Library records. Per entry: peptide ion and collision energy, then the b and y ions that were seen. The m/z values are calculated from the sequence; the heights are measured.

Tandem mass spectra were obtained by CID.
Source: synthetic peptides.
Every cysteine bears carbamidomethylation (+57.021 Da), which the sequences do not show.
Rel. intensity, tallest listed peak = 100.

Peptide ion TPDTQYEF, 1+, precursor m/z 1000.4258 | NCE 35
```text
314.13   5.0 "b3"
415.18   5.0 "b4"
458.19   3.0 "y3"
543.24   35.0 "b5"
586.25   5.0 "y4"
687.30   9.0 "y5"
706.30   49.0 "b6"
802.33   1.0 "y6"
835.35   100.0 "b7"
899.38   8.0 "y7"
```

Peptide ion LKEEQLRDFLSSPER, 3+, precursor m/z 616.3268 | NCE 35
```text
242.19   3.0 "b2"
371.23   2.0 "b3"
401.21   2.0 "y3"
488.25   2.0 "y4"
506.77   4.0 "b8²⁺"
553.78   2.0 "y9²⁺"
575.28   10.0 "y5"
580.31   4.0 "b9²⁺"
610.33   3.0 "y10²⁺"
636.85   7.0 "b10²⁺"
674.35   7.0 "y11²⁺"
688.36   3.0 "y6"
738.88   8.0 "y12²⁺"
803.40   100.0 "y13²⁺"
835.43   5.0 "y7"
836.93   3.0 "b14²⁺"
867.44   4.0 "y14²⁺"
```

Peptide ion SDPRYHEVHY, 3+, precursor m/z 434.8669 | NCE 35
```text
182.08   6.4 "y1"
203.07   6.4 "b2"
319.14   1.6 "y2"
342.66   1.6 "y5²⁺"
378.67   3.2 "b6²⁺"
418.21   3.2 "y3"
547.25   6.4 "y4"
550.77   100.0 "y8²⁺"
561.26   15.9 "b9²⁺"
```

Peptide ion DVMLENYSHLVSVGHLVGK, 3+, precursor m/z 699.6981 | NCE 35
```text
215.10   5.0 "b2"
303.20   1.0 "y3"
346.14   8.0 "b3"
355.22   1.0 "y7²⁺"
398.74   4.0 "y8²⁺"
416.29   1.0 "y4"
448.27   1.0 "y9²⁺"
459.23   5.0 "b4"
545.24   3.0 "b9²⁺"
553.35   3.0 "y5"
573.34   3.0 "y11²⁺"
588.27   7.0 "b5"
601.78   3.0 "b10²⁺"
610.37   11.0 "y6"
616.86   7.0 "y12²⁺"
651.31   3.0 "b11²⁺"
709.44   4.0 "y7"
755.41   22.0 "y14²⁺"
796.47   18.0 "y8"
819.93   63.0 "y15²⁺"
841.40   2.0 "b15²⁺"
865.38   1.0 "b7"
876.48   75.0 "y16²⁺"
895.54   3.0 "y9"
897.95   5.0 "b16²⁺"
942.00   100.0 "y17²⁺"
947.48   12.0 "b17²⁺"
975.99   4.0 "b18²⁺"
1089.47   2.0 "b9"
1202.55   5.0 "b10"
1301.62   2.0 "b11"
```

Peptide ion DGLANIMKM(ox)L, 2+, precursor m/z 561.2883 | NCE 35
```text
279.14   14.0 "y2"
286.14   11.0 "b3"
357.18   9.0 "b4"
407.23   22.0 "y3"
418.72   2.0 "y7²⁺"
422.22   2.0 "b8²⁺"
471.22   6.0 "b5"
475.26   5.0 "y8²⁺"
495.74   63.0 "b9²⁺"
503.77   9.0 "y9²⁺"
538.27   100.0 "y4"
584.30   15.0 "b6"
651.36   12.0 "y5"
715.34   15.0 "b7"
765.40   26.0 "y6"
836.44   23.0 "y7"
843.44   28.0 "b8"
990.47   21.0 "b9"
```

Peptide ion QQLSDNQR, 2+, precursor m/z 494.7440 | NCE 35
```text
175.12   17.4 "y1"
257.12   4.3 "b2"
303.18   13.0 "y2"
366.69   30.4 "y6²⁺"
370.21   4.3 "b3"
417.22   39.1 "y3"
430.71   8.7 "y7²⁺"
457.24   4.3 "b4"
532.25   43.5 "y4"
572.27   8.7 "b5"
619.28   100.0 "y5"
732.36   30.4 "y6"
```

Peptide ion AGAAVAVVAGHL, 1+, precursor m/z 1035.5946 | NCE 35
```text
326.18   1.0 "y3"
370.21   3.0 "b5"
397.22   9.0 "y4"
441.25   9.0 "b6"
496.29   12.0 "y5"
540.31   22.0 "b7"
595.36   6.0 "y6"
639.38   18.0 "b8"
666.39   9.0 "y7"
710.42   11.0 "b9"
765.46   4.0 "y8"
767.44   14.0 "b10"
836.50   4.0 "y9"
904.50   100.0 "b11"
907.54   2.0 "y10"
964.56   1.0 "y11"
```

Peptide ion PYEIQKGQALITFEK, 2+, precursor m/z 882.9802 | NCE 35
```text
261.12   6.0 "b2"
276.16   3.0 "y2"
390.17   33.0 "b3"
423.22   14.0 "y3"
472.75   2.0 "b8²⁺"
475.27   8.0 "y8²⁺"
503.25   20.0 "b4"
503.78   6.0 "y9²⁺"
524.27   40.0 "y4"
564.81   2.0 "b10²⁺"
567.83   4.0 "y10²⁺"
621.35   2.0 "b11²⁺"
631.31   25.0 "b5"
631.86   11.0 "y11²⁺"
637.36   21.0 "y5"
671.87   4.0 "b12²⁺"
688.40   13.0 "y12²⁺"
745.41   4.0 "b13²⁺"
750.44   14.0 "y6"
752.92   39.0 "y13²⁺"
759.40   23.0 "b6"
809.93   13.0 "b14²⁺"
816.43   6.0 "b7"
821.48   21.0 "y7"
834.45   17.0 "y14²⁺"
944.48   13.0 "b8"
949.54   9.0 "y8"
1006.56   100.0 "y9"
1015.52   12.0 "b9"
1128.60   17.0 "b10"
1134.65   51.0 "y10"
1241.69   34.0 "b11"
1262.71   26.0 "y11"
1342.74   12.0 "b12"
1375.79   18.0 "y12"
1489.80   7.0 "b13"
1504.84   4.0 "y13"
1618.85   3.0 "b14"
```

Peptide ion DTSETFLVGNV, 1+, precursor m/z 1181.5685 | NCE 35
```text
501.30   5.0 "y5"
648.37   4.0 "y6"
681.27   5.0 "b6"
749.42   4.0 "y7"
794.36   31.0 "b7"
878.46   2.0 "y8"
893.43   100.0 "b8"
950.45   19.0 "b9"
965.49   3.0 "y9"
1064.49   32.0 "b10"
1066.54   4.0 "y10"
```

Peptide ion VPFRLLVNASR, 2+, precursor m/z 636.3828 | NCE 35
```text
262.15   8.8 "y2"
333.19   8.8 "y3"
344.20   2.9 "b3"
413.27   2.9 "b7²⁺"
447.23   26.5 "y4"
464.79   26.5 "y8²⁺"
470.29   5.9 "b8²⁺"
500.30   29.4 "b4"
505.81   5.9 "b9²⁺"
538.32   11.8 "y9²⁺"
546.30   41.2 "y5"
549.33   2.9 "b10²⁺"
586.85   29.4 "y10²⁺"
613.38   29.4 "b5"
659.38   50.0 "y6"
726.47   29.4 "b6"
772.47   100.0 "y7"
825.53   35.3 "b7"
928.57   2.9 "y8"
939.58   20.6 "b8"
1010.61   23.5 "b9"
1097.65   41.2 "b10"
```

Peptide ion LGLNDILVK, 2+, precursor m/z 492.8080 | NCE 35
```text
147.11   9.0 "y1"
171.11   12.0 "b2"
246.18   14.0 "y2"
284.20   10.0 "b3"
359.27   20.0 "y3"
398.24   8.0 "b4"
407.76   52.0 "y7²⁺"
436.27   4.0 "y8²⁺"
472.35   24.0 "y4"
513.27   14.0 "b5"
587.38   27.0 "y5"
626.35   7.0 "b6"
701.42   100.0 "y6"
739.43   9.0 "b7"
814.50   62.0 "y7"
838.50   21.0 "b8"
871.52   83.0 "y8"
```

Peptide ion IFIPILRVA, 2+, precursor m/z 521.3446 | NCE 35
```text
261.16   42.0 "b2"
334.73   7.0 "y6²⁺"
345.22   2.0 "y3"
374.24   39.0 "b3"
391.27   17.0 "y7²⁺"
427.29   3.0 "b7²⁺"
458.31   3.0 "y4"
471.30   2.0 "b4"
476.82   9.0 "b8²⁺"
571.39   1.0 "y5"
668.45   100.0 "y6"
697.46   2.0 "b6"
781.53   16.0 "y7"
853.57   2.0 "b7"
```

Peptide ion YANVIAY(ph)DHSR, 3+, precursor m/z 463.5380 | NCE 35
```text
175.12   4.0 "y1"
200.11   2.0 "y3²⁺"
235.11   25.0 "b2"
262.15   6.0 "y2"
349.15   10.0 "b3"
379.14   5.0 "y5²⁺"
399.21   7.0 "y3"
414.66   33.0 "y6²⁺"
448.22   22.0 "b4"
471.20   26.0 "y7²⁺"
514.24   2.0 "y4"
520.73   21.0 "y8²⁺"
561.30   3.0 "b5"
564.23   2.0 "b9²⁺"
577.75   100.0 "y9²⁺"
613.27   27.0 "y10²⁺"
632.34   1.0 "b6"
757.27   8.0 "y5"
828.30   12.0 "y6"
941.39   4.0 "y7"
```

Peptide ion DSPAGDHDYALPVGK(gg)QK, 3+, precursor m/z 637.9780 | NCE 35
```text
203.07   1.0 "b2"
275.17   1.0 "y2"
300.12   2.0 "b3"
337.20   1.0 "y5²⁺"
371.16   2.0 "b4"
385.73   100.0 "y6²⁺"
428.18   2.0 "b5"
442.27   13.0 "y7²⁺"
479.68   1.0 "b9²⁺"
515.20   21.0 "b10²⁺"
517.31   4.0 "y3"
559.32   3.0 "y9²⁺"
571.74   82.0 "b11²⁺"
574.33   27.0 "y4"
616.84   2.0 "y10²⁺"
620.27   17.0 "b12²⁺"
669.80   8.0 "b13²⁺"
673.40   13.0 "y5"
685.36   1.0 "y11²⁺"
698.31   4.0 "b14²⁺"
742.88   2.0 "y12²⁺"
770.45   87.0 "y6"
771.39   33.0 "y13²⁺"
795.29   1.0 "b8"
806.91   4.0 "y14²⁺"
819.38   3.0 "b15²⁺"
855.43   17.0 "y15²⁺"
883.54   29.0 "y7"
898.95   2.0 "y16²⁺"
958.35   1.0 "b9"
1029.39   11.0 "b10"
1142.47   29.0 "b11"
```